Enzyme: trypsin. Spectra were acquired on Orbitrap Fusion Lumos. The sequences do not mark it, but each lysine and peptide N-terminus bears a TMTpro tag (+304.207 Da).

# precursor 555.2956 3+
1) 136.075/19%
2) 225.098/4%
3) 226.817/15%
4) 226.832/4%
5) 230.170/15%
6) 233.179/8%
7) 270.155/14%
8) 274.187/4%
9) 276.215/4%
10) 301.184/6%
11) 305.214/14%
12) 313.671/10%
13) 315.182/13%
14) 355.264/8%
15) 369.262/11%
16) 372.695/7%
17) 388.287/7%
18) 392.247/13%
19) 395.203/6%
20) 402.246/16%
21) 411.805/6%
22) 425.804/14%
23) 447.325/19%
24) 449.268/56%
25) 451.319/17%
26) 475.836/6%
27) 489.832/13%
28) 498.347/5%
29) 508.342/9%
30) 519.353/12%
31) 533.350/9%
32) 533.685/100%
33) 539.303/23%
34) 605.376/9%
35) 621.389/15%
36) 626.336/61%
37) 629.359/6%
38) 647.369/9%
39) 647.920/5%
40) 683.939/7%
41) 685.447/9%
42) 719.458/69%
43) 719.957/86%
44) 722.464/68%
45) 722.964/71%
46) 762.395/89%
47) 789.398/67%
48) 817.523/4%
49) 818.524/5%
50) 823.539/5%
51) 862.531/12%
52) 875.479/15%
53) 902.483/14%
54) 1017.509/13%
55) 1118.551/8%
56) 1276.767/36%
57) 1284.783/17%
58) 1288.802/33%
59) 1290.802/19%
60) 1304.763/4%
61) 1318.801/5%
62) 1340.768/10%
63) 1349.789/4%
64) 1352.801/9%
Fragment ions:
274.19,y2 +VR
402.25,y3 +Q
539.30,y4 +H
270.16,y4^2
626.34,y5 +S
313.67,y5^2
789.40,y6 +Y
395.20,y6^2
902.48,y7 +I
1017.51,y8 +D
1118.55,y9 +T
392.25,b1 +S
449.27,b2 +G
647.37,b4 +PT
762.40,b5 +D
875.48,b6 +I
629.36,b4-H2O
136.08,Imm-Y
305.21,intact tag
Shortlist: {"SGPTDIYSHQVR": "near certain"}
Modifications: only the fixed ones
Elemental formula: C66[13C]7H115N19[15N]2O23
Share of listed intensity explained: 36%
Cleavages seen: 10 of 11
Precursor neutral mass: 1662.865 Da
Peptide ends: one end was not made by the enzyme
Order not fixed by the main ion series: V11-R12